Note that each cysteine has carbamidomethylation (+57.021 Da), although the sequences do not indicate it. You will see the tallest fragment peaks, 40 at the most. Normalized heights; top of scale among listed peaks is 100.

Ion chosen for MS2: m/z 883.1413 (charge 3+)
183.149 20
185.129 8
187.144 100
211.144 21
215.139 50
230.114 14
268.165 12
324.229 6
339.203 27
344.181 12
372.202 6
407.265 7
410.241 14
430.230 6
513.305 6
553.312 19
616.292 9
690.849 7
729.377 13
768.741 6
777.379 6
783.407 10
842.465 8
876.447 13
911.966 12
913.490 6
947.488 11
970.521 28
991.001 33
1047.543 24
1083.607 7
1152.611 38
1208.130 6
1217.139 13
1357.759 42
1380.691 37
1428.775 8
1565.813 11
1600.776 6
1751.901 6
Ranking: {"TIEPIISAAWGKPQSWTLDSYRK": 0.90}
Theoretical neutral mass: 2646.3806 Da; Error: +8.1 ppm; Bonds covered: 10 of 22
What each peak is: {"187.144": "a2", "215.139": "b2", "1152.611": "y20++", "1380.691": "y11", "991.001": "y17++", "1047.543": "y18++", "211.144": "internal PI", "183.149": "internal PI-CO", "553.312": "y4", "230.114": "internal SAA", "876.447": "y14++", "1217.139": "y21++", "344.181": "b3", "911.966": "y15++", "947.488": "y16++", "1565.813": "y13", "783.407": "y13++", "690.849": "y11++", "768.741": "y20+++", "324.229": "internal PII", "1751.901": "y14", "372.202": "internal WGK", "1208.130": "y21-H2O++"}

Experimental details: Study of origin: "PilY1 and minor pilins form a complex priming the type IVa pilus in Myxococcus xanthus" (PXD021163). This sample is of Myxococcus xanthus DK 1622 origin. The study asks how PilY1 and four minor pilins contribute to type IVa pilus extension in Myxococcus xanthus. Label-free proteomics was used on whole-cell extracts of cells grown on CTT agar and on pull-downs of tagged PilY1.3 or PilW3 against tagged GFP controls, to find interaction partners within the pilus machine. Sample details: strain: DK1622 derivative. Digestion protease: trypsin. The mass spectrometer used for acquisition was Q Exactive.